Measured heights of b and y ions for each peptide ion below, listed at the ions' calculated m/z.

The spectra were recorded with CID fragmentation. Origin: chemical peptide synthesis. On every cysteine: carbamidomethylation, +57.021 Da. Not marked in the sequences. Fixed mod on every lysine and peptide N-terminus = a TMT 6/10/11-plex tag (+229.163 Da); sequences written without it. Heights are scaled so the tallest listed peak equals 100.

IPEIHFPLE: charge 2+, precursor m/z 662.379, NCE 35
261.145   6 y2
343.254   9 b1
358.197   45 y3
410.250   42 b5^2+
483.784   37 b6^2+
491.256   2 y8^2+
505.266   22 y4
532.311   17 b7^2+
569.350   25 b3
588.853   56 b8^2+
642.325   7 y5
682.434   19 b4
755.409   13 y6
819.493   33 b5
966.561   100 b6
981.504   9 y8
1063.614   2 b7
1176.698   1 b8

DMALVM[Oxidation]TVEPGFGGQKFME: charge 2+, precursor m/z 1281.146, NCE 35
476.238   7 b2
547.275   17 b3
660.359   26 b4
759.427   33 b5
783.427   4 y4
828.419   5 y13^2+
901.936   3 y14^2+
906.463   9 b6
911.486   2 y5
968.507   4 y6
1007.510   9 b7
1008.013   3 y16^2+
1025.529   17 y7
1043.531   3 y17^2+
1068.565   5 b16^2+
1106.579   13 b8
1109.051   3 y18^2+
1142.099   4 b17^2+
1172.597   17 y8
1207.620   12 b18^2+
1229.619   8 y9
1235.621   45 b9
1326.671   100 y10
1332.674   1 b10
1389.696   1 b11
1455.714   25 y11
1536.764   3 b12
1554.782   9 y12
1655.830   12 y13
1802.865   9 y14
1901.934   4 y15

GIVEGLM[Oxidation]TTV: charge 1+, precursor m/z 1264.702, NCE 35
400.276   16 b2
499.344   28 b3
628.387   67 b4
685.408   42 b5
766.365   2 y7
798.492   100 b6
865.434   5 y8
945.528   60 b7
1046.575   59 b8
1147.623   69 b9

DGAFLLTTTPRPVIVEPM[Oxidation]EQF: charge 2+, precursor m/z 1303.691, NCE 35
473.256   33 b3
620.324   67 b4
667.276   33 y5
733.408   100 b5
846.492   89 b6
856.501   11 b14^2+
906.035   11 b15^2+
947.540   44 b7
970.556   89 b16^2+
1019.083   11 b17^2+
1048.588   22 b8
1092.600   11 b18^2+
1131.596   44 y20^2+
1149.635   33 b9
1157.122   22 b19^2+
1221.151   22 b20^2+
1402.789   22 b11
1457.746   56 y12
1558.793   22 y13
1598.910   11 b13
1659.841   22 y14
1711.994   22 b14
1760.889   44 y15
1811.063   56 b15
1873.973   22 y16
1940.105   89 b16

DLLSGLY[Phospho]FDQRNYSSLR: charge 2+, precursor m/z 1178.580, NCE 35
345.197   6 b1
375.235   1 y3
458.281   7 b2
462.267   3 y4
512.270   3 y8^2+
571.365   11 b3
625.330   4 y5
658.397   10 b4
715.419   6 b5
739.373   7 y6
828.503   8 b6
849.885   3 y13^2+
866.419   2 b12^2+
893.401   4 y14^2+
895.474   2 y7
947.951   6 b13^2+
949.943   3 y15^2+
991.467   6 b14^2+
1006.485   86 y16^2+
1023.533   100 y8
1034.983   2 b15^2+
1071.532   8 b7
1091.525   8 b16^2+
1138.560   92 y9
1218.601   4 b8
1285.628   6 y10
1333.628   79 b9
1461.686   3 b10
1528.658   6 y11
1617.788   2 b11
1641.742   2 y12
1698.764   5 y13
1731.830   3 b12
1785.796   7 y14
1894.894   2 b13
1898.880   3 y15
1981.926   2 b14

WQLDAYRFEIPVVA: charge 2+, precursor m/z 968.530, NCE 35
385.245   4 y4
416.250   7 b1
544.308   7 b2
581.814   6 b7^2+
655.348   4 b8^2+
657.392   5 b3
696.880   10 y12^2+
719.869   54 b9^2+
772.419   43 b4
774.440   2 y7
776.411   46 b10^2+
824.938   39 b11^2+
843.456   9 b5
874.472   100 b12^2+
924.006   65 b13^2+
930.541   4 y8
1006.520   5 b6
1093.604   5 y9
1162.621   2 b7
1164.641   37 y10
1279.668   6 y11
1392.752   6 y12
1438.732   11 b9
1520.811   6 y13
1551.816   26 b10

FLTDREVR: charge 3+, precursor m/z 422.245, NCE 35
175.119   19 y1
274.187   80 y2
280.169   100 y4^2+
337.683   3 y5^2+
377.239   19 b1
388.206   1 y6^2+
403.230   19 y3
431.753   32 b5^2+
444.749   4 y7^2+
490.323   32 b2
496.274   91 b6^2+
545.808   35 b7^2+
559.331   4 y4
591.370   7 b3
706.397   37 b4

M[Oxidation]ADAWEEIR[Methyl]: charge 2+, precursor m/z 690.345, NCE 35
302.219   18 y2
377.206   9 b1
431.261   8 y3
448.243   1 b2
466.727   1 y7^2+
560.304   3 y4
563.270   52 b3
634.307   42 b4
746.383   28 y5
817.420   100 y6
820.386   7 b5
932.447   8 y7
949.429   8 b6
1003.484   14 y8
1078.471   23 b7
1191.555   15 b8

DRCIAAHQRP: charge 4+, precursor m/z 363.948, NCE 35
116.071   2 y1
251.153   4 b2^2+
269.148   20 y4^2+
272.172   9 y2
304.667   3 y5^2+
318.164   1 y8^3+
331.168   5 b3^2+
340.185   39 y6^2+
345.197   16 b1
351.854   22 b7^3+
370.198   15 y9^3+
387.710   6 b4^2+
394.540   6 b8^3+
396.727   2 y7^2+
400.230   63 y3
423.229   34 b5^2+
446.573   4 b9^3+
458.747   100 b6^2+
476.743   3 y8^2+
501.298   2 b2
527.277   15 b7^2+
537.289   7 y4
591.306   2 b8^2+
608.326   2 y5

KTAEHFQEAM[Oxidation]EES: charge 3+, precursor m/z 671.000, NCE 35
444.781   10 b4^2+
511.170   5 y4
513.311   14 b5^2+
582.208   5 y5
586.845   19 b6^2+
587.428   19 b1
626.743   38 y10^2+
650.874   33 b7^2+
715.396   67 b8^2+
750.914   100 b9^2+
824.432   86 b10^2+
888.953   57 b11^2+

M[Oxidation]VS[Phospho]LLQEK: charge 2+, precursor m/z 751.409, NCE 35
376.276   62 y1
377.206   29 b1
430.276   4 y5^2+
476.274   19 b2
505.318   43 y2
513.775   2 y6^2+
563.310   5 y7^2+
633.377   54 y3
643.272   6 b3
756.356   2 b4
859.545   100 y5
869.440   32 b5
997.499   23 b6
1026.543   34 y6
1125.612   19 y7
1126.542   28 b7

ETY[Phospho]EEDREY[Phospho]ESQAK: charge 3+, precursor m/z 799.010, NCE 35
288.189   3 y3^2+
331.705   6 y4^2+
359.213   19 b1
376.276   28 y1
396.227   3 y5^2+
447.313   16 y2
460.260   4 b2
517.742   2 y6^2+
575.371   13 y3
582.263   8 y7^2+
616.755   33 b7^2+
660.313   100 y8^2+
662.403   31 y4
681.277   24 b8^2+
703.290   10 b3
717.827   77 y9^2+
782.348   60 y10^2+
791.446   23 y5
802.791   4 b9^2+
832.333   13 b4
846.869   3 y11^2+
867.313   26 b10^2+
910.829   8 b11^2+
961.375   29 b5
968.384   7 y12^2+
974.858   7 b12^2+
1010.377   14 b13^2+
1018.908   8 y13^2+
1034.476   16 y6
1076.402   40 b6
1163.518   7 y7
1232.503   2 b7
1361.546   1 b8

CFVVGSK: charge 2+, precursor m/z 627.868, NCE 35
376.276   21 y1
390.201   51 b1
463.308   18 y2
520.329   100 y3
537.269   64 b2
636.338   62 b3
718.466   45 y5
735.406   66 b4
792.428   16 b5
865.534   68 y6
879.460   11 b6